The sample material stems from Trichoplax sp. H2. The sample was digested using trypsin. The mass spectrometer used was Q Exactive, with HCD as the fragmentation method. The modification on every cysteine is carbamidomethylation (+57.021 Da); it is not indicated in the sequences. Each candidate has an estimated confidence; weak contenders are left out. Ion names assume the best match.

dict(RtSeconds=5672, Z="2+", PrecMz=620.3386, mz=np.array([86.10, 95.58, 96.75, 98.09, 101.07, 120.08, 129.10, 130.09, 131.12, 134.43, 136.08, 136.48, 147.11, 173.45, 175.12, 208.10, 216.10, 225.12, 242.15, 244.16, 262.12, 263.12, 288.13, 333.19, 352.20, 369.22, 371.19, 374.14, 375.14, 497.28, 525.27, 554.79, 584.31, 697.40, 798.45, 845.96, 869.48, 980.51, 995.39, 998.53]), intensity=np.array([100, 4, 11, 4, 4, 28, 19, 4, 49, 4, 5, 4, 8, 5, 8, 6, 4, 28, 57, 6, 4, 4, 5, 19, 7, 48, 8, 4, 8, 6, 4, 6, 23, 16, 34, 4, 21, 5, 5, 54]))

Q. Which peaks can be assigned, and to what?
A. y_1 at 175.12, y_3 at 369.22, y_4 at 497.28, y_5 at 584.31, y_6 at 697.40, y_7 at 798.45, y_8 at 869.48, y_9 at 998.53, b_2 at 242.15, b_3 at 371.19, y_3-NH3 at 352.20, y_9-H2O at 980.51, y_10-H2O++ at 554.79, b_2-NH3 at 225.12, b_5-H2O at 525.27, internal SQ at 216.10, L/I immonium at 86.10, Q immonium at 101.07

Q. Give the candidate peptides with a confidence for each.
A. LQEATLSQPPR
Chance of being right: 99%

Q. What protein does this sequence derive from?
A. HP domain-containing protein (TRIADDRAFT_29352, B3S5C5, Trichoplax adhaerens), residues 603 to 613.

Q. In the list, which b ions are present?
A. b2 and b3.